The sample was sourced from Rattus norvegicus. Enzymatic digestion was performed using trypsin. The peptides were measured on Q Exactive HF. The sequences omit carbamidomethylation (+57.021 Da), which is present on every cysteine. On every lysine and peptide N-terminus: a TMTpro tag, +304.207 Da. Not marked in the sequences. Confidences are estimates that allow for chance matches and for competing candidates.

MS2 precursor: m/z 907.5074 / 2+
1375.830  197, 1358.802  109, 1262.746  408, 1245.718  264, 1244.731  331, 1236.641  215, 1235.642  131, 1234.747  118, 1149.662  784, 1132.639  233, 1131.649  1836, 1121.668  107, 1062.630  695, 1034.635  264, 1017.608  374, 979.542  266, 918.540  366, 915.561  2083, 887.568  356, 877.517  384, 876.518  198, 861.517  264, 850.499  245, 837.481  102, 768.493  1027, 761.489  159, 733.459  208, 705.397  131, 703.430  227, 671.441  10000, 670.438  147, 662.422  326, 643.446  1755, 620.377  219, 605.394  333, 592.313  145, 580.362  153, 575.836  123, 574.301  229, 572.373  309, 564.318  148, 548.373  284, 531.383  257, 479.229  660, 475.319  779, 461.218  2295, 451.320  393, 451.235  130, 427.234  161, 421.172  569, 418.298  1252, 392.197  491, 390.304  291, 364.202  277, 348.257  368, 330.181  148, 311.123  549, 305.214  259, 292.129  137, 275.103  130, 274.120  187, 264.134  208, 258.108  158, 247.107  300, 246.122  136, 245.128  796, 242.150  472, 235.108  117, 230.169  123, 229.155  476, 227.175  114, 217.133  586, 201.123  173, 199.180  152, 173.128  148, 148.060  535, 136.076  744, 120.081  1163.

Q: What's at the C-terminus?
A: Glutamate, E.

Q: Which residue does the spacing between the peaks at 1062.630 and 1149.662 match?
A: Peak-to-peak difference 87.032; matches serine (S), residue mass 87.032.

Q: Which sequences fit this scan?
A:
#1 LGPVPFFSLLQYE - 0.99

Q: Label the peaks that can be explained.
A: imm(F) (120.081), imm(Y) (136.076), y1+ (148.060), int(SL-CO) (173.128), int(LL-CO) (199.180), int(SL) (201.123), int(PF-CO) (217.133), int(LL) (227.175), int(FS) (235.108), int(LQ) (242.150), int(PF) (245.128), int(QY-CO) (264.134), int(QY) (292.129), intact tag (305.214), y2+ (311.123), a1+ (390.304), int(PFF) (392.197), b1+ (418.298), y3-H2O+ (421.172), b2+ (475.319), int(PFFS) (479.229), b3+ (572.373), int(PFFSL) (592.313), a4+ (643.446), b4+ (671.441), int(PFFSLL) (705.397), b5+ (768.493), a6+ (887.568), b6+ (915.561), a7+ (1034.635), b7+ (1062.630), a8+ (1121.668), b8-H2O+ (1131.649), b8+ (1149.662), a9+ (1234.747), b9-H2O+ (1244.731), b9+ (1262.746), b10+ (1375.830)

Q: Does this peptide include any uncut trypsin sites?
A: No, none.

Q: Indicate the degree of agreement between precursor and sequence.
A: From the calculated m/z, 907.5066, an error of +0.9 ppm follows.

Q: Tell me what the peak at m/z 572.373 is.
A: The peak at m/z 572.373 is assigned to b3+, which represents the first 3 residues (LGP), charge 1+.